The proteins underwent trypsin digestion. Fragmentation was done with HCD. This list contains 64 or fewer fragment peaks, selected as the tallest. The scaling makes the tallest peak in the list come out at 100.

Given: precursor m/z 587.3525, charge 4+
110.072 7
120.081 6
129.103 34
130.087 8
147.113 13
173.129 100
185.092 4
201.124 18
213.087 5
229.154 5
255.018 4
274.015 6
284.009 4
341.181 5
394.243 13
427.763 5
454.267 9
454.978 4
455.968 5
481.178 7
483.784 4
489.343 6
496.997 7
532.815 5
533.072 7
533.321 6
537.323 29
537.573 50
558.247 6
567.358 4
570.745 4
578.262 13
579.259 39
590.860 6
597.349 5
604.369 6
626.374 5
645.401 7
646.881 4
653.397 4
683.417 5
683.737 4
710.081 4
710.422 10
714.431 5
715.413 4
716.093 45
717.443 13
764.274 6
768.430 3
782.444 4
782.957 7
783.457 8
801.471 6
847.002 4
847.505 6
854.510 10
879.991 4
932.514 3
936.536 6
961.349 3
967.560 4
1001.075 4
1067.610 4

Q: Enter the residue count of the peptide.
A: 21 amino acid residues.

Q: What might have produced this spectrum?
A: SLPDKLKAEIAINVHLDTLKK
How sure: confident

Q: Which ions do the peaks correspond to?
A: 173.129 a2, 537.573 y19++++ isotope, 716.093 y19+++, 129.103 y1-H2O, 537.323 y19++++, 201.124 b2, 394.243 y10+++, 147.113 y1, 717.443 y6, 854.510 y7, 454.267 int(LPDK), 130.087 y1-NH3, 783.457 y14++ isotope, 645.401 y17+++, 782.957 y14++, 110.072 immonium H, 936.536 y8-NH3, 590.860 y10++, 489.343 y4, 604.369 y5, 847.505 y15++ isotope, 427.763 y7++, 341.181 int(PDK), 213.087 int(PD), 626.374 y11++, 1067.610 y9, 683.737 y18+++, 847.002 y15++, 185.092 int(PD-CO), 653.397 int(PDKLKA)